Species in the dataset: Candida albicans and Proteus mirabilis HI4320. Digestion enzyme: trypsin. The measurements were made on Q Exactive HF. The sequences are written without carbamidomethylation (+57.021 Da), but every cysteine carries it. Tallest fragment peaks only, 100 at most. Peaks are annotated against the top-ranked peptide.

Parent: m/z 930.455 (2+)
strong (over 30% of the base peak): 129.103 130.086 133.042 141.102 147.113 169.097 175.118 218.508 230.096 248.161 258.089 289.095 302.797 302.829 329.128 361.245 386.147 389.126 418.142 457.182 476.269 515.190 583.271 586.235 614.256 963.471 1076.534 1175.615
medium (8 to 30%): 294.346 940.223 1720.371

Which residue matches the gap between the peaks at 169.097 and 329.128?
A residue mass of 160.031, that of cysteine (C) with carbamidomethylation, matches the observed gap of 160.031.

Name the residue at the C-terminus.
Lysine, i.e. K.

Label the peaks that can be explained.
y1+ 147.113
y2+ 248.161
y3+ 361.245
y4+ 476.269
y9+ 963.471
y10+ 1076.534
y11+ 1175.615
b2+ 169.097
b3+ 329.128
b4+ 457.182
b5+ 586.235
y1-H2O+ 129.103
y1-NH3+ 130.086
a2+ 141.102
PC-CO internal 230.096
PC internal 258.089
CQ internal 289.095
PCQ internal 386.147
CQE internal 418.142
PCQE internal 515.190
PCQEV internal 614.256
immonium C(cam) 133.042

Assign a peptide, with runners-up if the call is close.
APCQEVVLTGDDVDLTK (confidence 99%)